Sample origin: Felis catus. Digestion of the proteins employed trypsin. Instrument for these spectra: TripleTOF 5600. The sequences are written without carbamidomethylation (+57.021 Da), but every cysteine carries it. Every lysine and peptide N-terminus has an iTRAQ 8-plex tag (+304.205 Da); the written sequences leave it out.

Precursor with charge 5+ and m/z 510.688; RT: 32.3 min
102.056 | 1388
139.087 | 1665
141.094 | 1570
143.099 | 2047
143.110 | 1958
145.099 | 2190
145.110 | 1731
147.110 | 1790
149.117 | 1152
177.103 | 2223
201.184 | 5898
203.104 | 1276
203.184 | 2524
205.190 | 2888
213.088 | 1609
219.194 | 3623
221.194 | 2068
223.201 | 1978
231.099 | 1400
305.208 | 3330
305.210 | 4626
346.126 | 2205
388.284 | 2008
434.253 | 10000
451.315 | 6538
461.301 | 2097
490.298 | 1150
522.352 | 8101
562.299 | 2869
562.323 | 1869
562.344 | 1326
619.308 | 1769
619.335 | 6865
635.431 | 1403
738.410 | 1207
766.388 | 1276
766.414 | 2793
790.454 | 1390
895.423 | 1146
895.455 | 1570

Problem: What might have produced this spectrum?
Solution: EQGFETEDIKEIAK (prob. 0.99)

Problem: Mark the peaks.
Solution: 451.315 y1, 522.352 y2, 635.431 y3, 434.253 b1, 562.323 b2, 619.335 b3, 766.414 b4, 895.455 b5, 738.410 a4, 346.126 int(TED), 790.454 int(EDIK), 102.056 immonium E, 305.210 whole tag

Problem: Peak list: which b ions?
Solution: b1, b2, b3, b4 and b5.

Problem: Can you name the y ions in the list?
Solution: y1, y2 and y3.

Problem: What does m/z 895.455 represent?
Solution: The annotation at m/z 895.455 is b5, which stands for the first 5 residues (EQGFE), charge 1+.